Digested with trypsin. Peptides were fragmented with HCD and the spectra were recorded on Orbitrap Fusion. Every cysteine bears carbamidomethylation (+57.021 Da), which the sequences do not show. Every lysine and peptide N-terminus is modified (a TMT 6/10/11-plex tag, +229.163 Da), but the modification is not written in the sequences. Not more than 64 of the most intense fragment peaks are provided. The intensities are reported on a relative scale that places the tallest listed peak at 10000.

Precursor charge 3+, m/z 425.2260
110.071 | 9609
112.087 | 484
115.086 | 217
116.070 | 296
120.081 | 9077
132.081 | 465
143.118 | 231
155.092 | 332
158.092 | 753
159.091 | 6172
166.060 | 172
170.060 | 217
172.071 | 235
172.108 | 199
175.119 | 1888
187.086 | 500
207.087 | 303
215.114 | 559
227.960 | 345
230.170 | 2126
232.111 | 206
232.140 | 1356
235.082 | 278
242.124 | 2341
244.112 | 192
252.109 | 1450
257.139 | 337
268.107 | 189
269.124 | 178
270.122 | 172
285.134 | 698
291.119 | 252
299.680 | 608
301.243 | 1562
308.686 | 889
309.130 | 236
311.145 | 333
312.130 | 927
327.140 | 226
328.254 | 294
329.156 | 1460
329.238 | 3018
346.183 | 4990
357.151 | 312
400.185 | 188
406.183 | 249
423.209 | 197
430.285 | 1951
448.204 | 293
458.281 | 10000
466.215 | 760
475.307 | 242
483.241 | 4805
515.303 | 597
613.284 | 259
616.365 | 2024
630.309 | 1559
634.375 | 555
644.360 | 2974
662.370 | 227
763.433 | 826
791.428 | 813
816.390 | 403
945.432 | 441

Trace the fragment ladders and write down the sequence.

For the precursor at m/z 425.2260 in charge state 3+, the neutral mass is 1272.656 Da.

y series read C-terminus first; origin at water plus a proton (19.018):
y1 175.119: +156.101 = R
y2 232.140: +57.021 = G
y3 346.183: +114.043 = N
y4 483.241: +137.058 = H
y5 630.309: +147.068 = F
y6 816.390: +186.081 = W
y7 945.432: +129.042 = E
Delta (MH+ - last y): 328.23 = V with the terminal +229.16

b ions, from the N-terminus, starting at a proton (1.007):
b1 329.238: +328.231 = V with the terminal +229.16
b2 458.281: +129.043 = E
b3 644.360: +186.079 = W
b4 791.428: +147.068 = F

Matched to VEWFHNGR, 1272.657 Da calc.

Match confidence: 0.99
Matched peaks: 110.071 [H immonium] | 112.087 [R-NH3 immonium] | 120.081 [F immonium] | 158.092 [y1-NH3] | 159.091 [W immonium] | 172.071 [int. NG] | 175.119 [y1] | 215.114 [y2-NH3] | 230.170 [tag ion] | 232.140 [y2] | 242.124 [y4^2+] | 252.109 [int. HN] | 257.139 [int. FH-CO] | 285.134 [int. FH] | 301.243 [a1] | 309.130 [int. HNG] | 329.156 [y3-NH3] | 329.238 [b1] | 346.183 [y3] | 400.185 [y6-NH3^2+] | 430.285 [a2] | 458.281 [b2] | 466.215 [y4-NH3] | 483.241 [y4] | 613.284 [y5-NH3] | 616.365 [a3] | 630.309 [y5] | 644.360 [b3] | 763.433 [a4] | 791.428 [b4] | 816.390 [y6] | 945.432 [y7]